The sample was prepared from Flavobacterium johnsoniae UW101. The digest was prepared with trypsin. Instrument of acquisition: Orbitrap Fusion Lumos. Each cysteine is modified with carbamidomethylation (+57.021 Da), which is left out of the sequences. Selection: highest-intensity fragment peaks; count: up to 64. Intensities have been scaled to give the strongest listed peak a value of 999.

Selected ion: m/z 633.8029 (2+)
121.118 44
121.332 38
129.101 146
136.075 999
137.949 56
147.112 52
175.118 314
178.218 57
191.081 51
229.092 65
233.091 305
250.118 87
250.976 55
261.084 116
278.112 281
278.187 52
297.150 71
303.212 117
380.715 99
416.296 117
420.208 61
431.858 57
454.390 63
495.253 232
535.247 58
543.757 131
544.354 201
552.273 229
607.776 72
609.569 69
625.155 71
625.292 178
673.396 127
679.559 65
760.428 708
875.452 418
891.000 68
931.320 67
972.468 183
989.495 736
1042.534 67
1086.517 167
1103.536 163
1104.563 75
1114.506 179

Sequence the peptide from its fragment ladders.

The precursor is at m/z 633.8029, its charge is 2+, and its neutral mass is 1265.591 Da.

y ladder as read from the C-terminus, with water plus a proton (19.018) as the base:
y1 175.118: +156.100 = R
y2 303.212: +128.094 = K
y3 416.296: +113.084 = L/I
y4 544.354: +128.058 = Q
y5 673.396: +129.042 = E
y6 760.428: +87.032 = S
y7 875.452: +115.024 = D
y8 989.495: +114.043 = N
y9 1103.536: +114.041 = N
Remaining mass between the last y ion and MH+: 163.06 = Y

Sequence matched: YNNDSEQLKR (theoretical mass 1265.600 Da). The masses do not tell L from I, so that choice is not read from the ladders.

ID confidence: near certain
Fragment ions: 136.075 -> imm Y, 175.118 -> y_1, 229.092 -> int. NN, 250.118 -> a_2, 261.084 -> b_2-17, 278.112 -> b_2, 303.212 -> y_2, 380.715 -> y_6(2+), 416.296 -> y_3, 495.253 -> y_8(2+), 543.757 -> y_9-17(2+), 544.354 -> y_4, 552.273 -> y_9(2+), 625.292 -> prec-17(2+), 673.396 -> y_5, 760.428 -> y_6, 875.452 -> y_7, 972.468 -> y_8-17, 989.495 -> y_8, 1086.517 -> y_9-17, 1103.536 -> y_9